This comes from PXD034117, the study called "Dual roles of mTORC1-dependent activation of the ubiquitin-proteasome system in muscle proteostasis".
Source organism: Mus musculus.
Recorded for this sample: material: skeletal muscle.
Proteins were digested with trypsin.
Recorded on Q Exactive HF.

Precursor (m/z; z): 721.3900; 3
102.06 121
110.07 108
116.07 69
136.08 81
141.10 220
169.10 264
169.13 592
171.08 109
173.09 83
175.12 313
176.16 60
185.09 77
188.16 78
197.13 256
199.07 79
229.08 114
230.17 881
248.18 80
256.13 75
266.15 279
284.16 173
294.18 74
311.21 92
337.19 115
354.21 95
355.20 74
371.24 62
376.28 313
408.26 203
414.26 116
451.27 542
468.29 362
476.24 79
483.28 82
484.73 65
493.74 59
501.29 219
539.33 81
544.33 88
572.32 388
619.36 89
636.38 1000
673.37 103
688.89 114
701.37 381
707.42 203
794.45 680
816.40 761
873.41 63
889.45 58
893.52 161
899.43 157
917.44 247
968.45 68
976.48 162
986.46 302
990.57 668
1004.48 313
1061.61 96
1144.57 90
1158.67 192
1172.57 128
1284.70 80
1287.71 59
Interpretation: [TMT6plex]-PSSAEDTSPAPVSAPAPPVR, 90%
Modified residues: a TMT 6/10/11-plex tag on the N-terminus
Molecular formula: C91[13C]4H153N24[15N]O32
Precursor error: +12.2 ppm
Bonds covered: 17 of 19
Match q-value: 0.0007
From protein: EH domain-binding protein 1-like protein 1 (Ehbp1l1, Q99MS7)
Location: 238-257
Measured neutral mass: 2161.148 Da
Order taken from the database: P1-S2, P18-V19
Interpreted peaks:
imm E	102.06
int. PA-28	141.10
int. PA	169.10
int. PV-28	169.13
y1	175.12
int. SP	185.09
int. PV	197.13
intact tag	230.17
int. SPA	256.13
int. PAP	266.15
int. PVS	284.16
int. PPV	294.18
int. APAP	337.19
y7^2+	354.21
int. APVS	355.20
y3	371.24
b2	414.26
y4-17	451.27
y4	468.29
b3-18	483.28
b3	501.29
y5	539.33
a4	544.33
b4	572.32
y6-17	619.36
y6	636.38
a5	673.37
b5	701.37
y7	707.42
y8	794.45
b6	816.40
a7	889.45
y9	893.52
b7-18	899.43
b7	917.44
a8	976.48
b8-18	986.46
y10	990.57
b8	1004.48
y11	1061.61
a10	1144.57
y12	1158.67
b10	1172.57